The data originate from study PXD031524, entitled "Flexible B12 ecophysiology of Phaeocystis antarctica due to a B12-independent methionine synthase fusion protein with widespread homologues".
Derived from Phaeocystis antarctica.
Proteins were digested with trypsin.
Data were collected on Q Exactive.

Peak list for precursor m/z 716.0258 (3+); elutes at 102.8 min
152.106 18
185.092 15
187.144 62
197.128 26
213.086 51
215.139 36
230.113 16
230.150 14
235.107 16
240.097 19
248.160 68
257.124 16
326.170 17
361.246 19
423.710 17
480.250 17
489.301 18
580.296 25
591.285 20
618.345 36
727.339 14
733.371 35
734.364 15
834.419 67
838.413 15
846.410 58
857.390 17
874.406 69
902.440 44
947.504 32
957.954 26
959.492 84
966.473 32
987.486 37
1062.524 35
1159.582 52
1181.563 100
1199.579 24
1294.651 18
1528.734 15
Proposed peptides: no reliable match
Measured neutral mass: 2145.056 Da